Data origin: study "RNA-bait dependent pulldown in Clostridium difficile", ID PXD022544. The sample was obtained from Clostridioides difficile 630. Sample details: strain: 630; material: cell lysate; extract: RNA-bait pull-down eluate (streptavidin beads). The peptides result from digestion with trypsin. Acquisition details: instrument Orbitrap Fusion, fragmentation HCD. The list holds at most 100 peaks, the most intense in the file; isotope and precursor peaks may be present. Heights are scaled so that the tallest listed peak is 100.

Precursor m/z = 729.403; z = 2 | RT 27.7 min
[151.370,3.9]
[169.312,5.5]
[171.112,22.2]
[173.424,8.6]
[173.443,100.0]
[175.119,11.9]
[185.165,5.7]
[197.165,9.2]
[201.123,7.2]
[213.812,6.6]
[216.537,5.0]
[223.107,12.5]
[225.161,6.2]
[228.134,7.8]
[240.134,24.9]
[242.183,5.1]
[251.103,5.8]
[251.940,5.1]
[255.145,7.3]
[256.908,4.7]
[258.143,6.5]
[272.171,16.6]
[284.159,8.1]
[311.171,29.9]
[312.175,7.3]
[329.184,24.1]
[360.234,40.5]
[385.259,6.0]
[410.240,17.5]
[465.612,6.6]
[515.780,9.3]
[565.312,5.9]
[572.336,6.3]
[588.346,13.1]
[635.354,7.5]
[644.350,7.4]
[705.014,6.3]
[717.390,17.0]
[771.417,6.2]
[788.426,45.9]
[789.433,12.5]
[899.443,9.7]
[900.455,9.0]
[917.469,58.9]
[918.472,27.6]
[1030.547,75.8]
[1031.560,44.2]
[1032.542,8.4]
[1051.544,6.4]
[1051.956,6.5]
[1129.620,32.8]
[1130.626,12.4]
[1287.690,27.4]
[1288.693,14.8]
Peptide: AVGTVIEAELDKGR (confident)
Chemical formula: C62H108N18O22
Intensity explained: 62%
Cleavages seen: 10 of 13
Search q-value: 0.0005
From protein: Translation initiation factor IF-2 (infB, Q18BH4)
Location: 322-335
Annotated peaks: b2 (171.112), y1 (175.119), internal-TV (201.123), b3 (228.134), internal-VGT-H2O (240.134), internal-VGT (258.143), b4-H2O (311.171), b4-H2O iso1 (312.175), b4 (329.184), y3 (360.234), b5-H2O (410.240), y9²⁺ (515.780), y10²⁺ (565.312), y5 (588.346), y12²⁺ (644.350), y6 (717.390), y7 (788.426), y7 iso1 (789.433), y8 (917.469), y8 iso1 (918.472), y9 (1030.547), y10 (1129.620), y10 iso1 (1130.626), y12 (1287.690), y12 iso1 (1288.693)